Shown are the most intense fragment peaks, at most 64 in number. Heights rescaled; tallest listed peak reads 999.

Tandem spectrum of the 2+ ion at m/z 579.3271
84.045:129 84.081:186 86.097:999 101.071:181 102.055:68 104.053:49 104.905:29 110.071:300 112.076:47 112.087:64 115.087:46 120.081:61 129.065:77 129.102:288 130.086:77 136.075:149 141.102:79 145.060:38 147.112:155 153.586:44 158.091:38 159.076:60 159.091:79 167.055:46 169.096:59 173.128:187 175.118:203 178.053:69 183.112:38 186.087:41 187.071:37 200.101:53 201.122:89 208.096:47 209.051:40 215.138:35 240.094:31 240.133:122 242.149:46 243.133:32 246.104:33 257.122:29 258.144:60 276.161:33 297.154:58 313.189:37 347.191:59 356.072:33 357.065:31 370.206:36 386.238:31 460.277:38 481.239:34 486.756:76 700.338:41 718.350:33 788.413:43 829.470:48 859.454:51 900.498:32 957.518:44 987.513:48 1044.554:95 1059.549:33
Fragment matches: 84.045 is imm(E-H2O), 84.081 is imm(K-NH3), 86.097 is imm(L/I), 101.071 is imm(Q), 102.055 is imm(E), 129.102 is y1-H2O, 130.086 is y1-NH3, 147.112 is y1, 173.128 is a2, 183.112 is b2-H2O, 186.087 is int GAG, 200.101 is int AGA, 201.122 is b2, 240.133 is b3-H2O, 242.149 is int GAL, 257.122 is int GAGA, 258.144 is b3, 347.191 is y3, 370.206 is int GALQ, 460.277 is y4, 829.470 is y8, 900.498 is y9, 957.518 is y10, 1044.554 is y11
Peptide: ISGAGALQIAEK (99%)
Mods: none; Calculated mass: 1156.6452 Da; Precursor mass error: -4.8 ppm; Explained intensity: 57%; Bond coverage: 7 of 11; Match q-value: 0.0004; Protein: tRNA modification GTPase MnmE (trmE, A0A0K2G715); Species: Nitrospira moscoviensis; Order taken from the database: G5-Q8, A10-E11

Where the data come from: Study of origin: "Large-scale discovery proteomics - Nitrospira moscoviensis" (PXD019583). Source organism: Nitrospira moscoviensis. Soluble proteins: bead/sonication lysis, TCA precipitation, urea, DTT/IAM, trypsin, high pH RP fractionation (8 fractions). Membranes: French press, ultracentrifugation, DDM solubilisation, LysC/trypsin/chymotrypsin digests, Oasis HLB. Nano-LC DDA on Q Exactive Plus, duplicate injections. Cleavage enzyme: trypsin.